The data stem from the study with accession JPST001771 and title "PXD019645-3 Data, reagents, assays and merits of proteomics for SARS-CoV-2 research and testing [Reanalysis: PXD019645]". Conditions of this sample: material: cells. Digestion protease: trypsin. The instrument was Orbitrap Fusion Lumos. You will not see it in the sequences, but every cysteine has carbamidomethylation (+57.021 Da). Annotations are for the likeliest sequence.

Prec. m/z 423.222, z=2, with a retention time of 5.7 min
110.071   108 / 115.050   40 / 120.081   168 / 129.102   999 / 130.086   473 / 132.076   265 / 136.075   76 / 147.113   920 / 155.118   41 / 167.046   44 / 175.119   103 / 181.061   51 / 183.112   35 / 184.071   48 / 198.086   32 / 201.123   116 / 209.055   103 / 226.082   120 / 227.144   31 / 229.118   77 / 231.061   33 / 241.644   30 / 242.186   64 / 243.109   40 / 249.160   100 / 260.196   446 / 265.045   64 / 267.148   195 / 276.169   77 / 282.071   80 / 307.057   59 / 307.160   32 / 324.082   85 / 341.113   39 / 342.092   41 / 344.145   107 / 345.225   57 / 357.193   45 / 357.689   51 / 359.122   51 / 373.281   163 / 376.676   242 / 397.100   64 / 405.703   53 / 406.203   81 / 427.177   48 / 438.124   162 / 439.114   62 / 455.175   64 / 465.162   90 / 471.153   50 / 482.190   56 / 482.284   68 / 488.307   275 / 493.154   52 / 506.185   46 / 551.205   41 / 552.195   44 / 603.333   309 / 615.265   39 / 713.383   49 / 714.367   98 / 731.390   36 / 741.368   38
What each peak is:
147.11 y1
260.20 y2
373.28 y3
488.31 y4
603.33 y5
731.39 y6
243.11 b2
129.10 y1-H2O
130.09 y1-NH3
242.19 y2-H2O
713.38 y6-H2O
714.37 y6-NH3
357.19 y6-H2O++
357.69 y6-NH3++
226.08 b2-NH3
341.11 b3-NH3
344.15 int(DDL)
359.12 int(QDD)
Best match: NQDDLLK (99%)
Modifications: none; Intensity explained: 55%; Backbone bonds with an ion: 6 of 6; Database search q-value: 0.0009; Order taken from the database: none